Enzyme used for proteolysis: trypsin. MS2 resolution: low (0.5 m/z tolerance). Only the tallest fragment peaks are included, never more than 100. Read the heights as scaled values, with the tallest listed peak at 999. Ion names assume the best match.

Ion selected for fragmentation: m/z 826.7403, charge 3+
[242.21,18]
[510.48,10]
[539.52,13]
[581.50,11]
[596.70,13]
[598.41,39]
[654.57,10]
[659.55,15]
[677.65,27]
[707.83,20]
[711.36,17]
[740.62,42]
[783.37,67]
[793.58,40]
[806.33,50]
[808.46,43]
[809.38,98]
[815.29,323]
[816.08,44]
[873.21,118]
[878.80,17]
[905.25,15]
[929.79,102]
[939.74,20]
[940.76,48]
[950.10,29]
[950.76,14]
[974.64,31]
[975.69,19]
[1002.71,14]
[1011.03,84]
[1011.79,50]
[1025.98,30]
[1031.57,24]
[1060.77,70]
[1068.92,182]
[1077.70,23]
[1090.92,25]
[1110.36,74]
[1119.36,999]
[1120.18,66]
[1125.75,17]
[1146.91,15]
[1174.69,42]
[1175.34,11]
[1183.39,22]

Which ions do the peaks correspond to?
793.58	y7
1077.70	y9
677.65	y11++
815.29	y13++
873.21	y14++
929.79	y15++
1011.03	y16++
1068.92	y17++
1119.36	y18++
1183.39	y19++

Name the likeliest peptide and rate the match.
LQTDYIDLYYIHFPDNNTPK(+8)
Estimated confidence: 0.99

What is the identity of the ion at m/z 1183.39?
The peak at m/z 1183.39 belongs to y19++, i.e. the last 19 residues (QTDYIDLYYIHFPDNNTPK), charge 2+.

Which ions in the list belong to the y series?
y7, y9, y11, y13, y14, y15, y16, y17, y18 and y19.

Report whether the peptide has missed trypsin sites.
Count: 0.